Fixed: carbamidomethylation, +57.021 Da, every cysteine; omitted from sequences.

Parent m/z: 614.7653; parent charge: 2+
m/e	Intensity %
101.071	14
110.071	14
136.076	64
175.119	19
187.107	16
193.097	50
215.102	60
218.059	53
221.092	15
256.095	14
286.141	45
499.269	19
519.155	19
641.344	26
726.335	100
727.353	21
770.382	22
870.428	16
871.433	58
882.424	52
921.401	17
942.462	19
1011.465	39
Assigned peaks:
175.119 y1 +R
726.335 y6
882.424 y8 +GV
1011.465 y9 +E
218.059 b2 +GC
136.076 immonium Y
Suggested sequence: GCEGVTAEYSR
Posterior probability: 0.90
Mods: only the fixed ones
Theoretical neutral mass: 1227.5190 Da
Share of listed intensity explained: 42%
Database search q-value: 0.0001
Protein: Outer membrane lipoprotein Blc (CCNA_03592, A0A0H3CCL7)
Taxon: Caulobacter vibrioides
Stretches of unproven order: G1-C2, G4-V5, T6-S10

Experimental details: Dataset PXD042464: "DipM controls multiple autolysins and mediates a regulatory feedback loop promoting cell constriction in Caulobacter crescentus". Organism of origin: Caulobacter vibrioides. Sample details: strain: NA1000 derivative; material: cells; extract: anti-FLAG co-immunoprecipitation after formaldehyde crosslinking. The proteins were cleaved with trypsin. MS/MS on Q Exactive Plus, fragmentation by HCD.